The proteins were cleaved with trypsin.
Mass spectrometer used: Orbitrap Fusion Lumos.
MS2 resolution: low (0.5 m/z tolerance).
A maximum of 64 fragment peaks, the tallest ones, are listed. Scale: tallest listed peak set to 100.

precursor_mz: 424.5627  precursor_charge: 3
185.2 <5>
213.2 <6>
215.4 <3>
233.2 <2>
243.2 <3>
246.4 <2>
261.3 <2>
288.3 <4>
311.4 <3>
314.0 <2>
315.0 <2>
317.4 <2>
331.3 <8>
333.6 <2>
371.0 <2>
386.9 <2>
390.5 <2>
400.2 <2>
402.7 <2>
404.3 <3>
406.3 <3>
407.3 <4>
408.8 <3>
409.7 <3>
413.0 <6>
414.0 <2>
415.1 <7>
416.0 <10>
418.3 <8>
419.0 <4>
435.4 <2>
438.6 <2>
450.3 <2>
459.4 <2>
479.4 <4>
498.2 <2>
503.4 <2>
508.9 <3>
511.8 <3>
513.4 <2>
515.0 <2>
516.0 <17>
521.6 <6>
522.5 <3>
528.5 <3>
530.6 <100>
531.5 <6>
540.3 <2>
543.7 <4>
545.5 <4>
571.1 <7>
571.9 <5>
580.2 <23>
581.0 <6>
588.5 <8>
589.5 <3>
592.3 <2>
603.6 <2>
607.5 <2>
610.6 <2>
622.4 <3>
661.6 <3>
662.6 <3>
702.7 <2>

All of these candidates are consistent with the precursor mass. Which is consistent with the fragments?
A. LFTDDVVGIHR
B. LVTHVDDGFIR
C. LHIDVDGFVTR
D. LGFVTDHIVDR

Chosen: B (LVTHVDDGFIR).

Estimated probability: 99%
Marked peaks: a2 = 185.2, b2 = 213.2, y2 = 288.3, y3-17 = 418.3, y3 = 435.4, y9^2+ = 530.6, y10^2+ = 580.2